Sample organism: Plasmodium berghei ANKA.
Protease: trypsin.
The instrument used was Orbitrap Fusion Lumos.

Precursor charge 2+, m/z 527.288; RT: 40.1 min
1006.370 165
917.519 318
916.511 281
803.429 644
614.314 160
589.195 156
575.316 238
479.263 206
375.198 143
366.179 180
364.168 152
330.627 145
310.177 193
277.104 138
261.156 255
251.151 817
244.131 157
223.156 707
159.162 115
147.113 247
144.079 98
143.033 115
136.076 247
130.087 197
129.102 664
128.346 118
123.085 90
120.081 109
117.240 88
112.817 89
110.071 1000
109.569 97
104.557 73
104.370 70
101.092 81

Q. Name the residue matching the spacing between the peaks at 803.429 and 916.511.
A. For a gap of 113.082, the match is leucine or isoleucine (L/I), with residue mass 113.084.

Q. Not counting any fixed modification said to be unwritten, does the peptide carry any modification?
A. The answer is no.

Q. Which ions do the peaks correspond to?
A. y1 +K = 147.113 | y2 +N = 261.156 | y3 +N = 375.198 | y5 +SL = 575.316 | y7 +DI = 803.429 | y8 +L = 916.511 | b2 +HL = 251.151 | b3 +D = 366.179 | b4 +I = 479.263 | y1-H2O = 129.102 | y1-NH3 = 130.087 | y2-NH3 = 244.131 | a2 = 223.156 | immonium H = 110.071 | y8 isotope = 917.519

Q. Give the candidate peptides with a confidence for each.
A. HLDISLNNK
Confidence in the match: 99%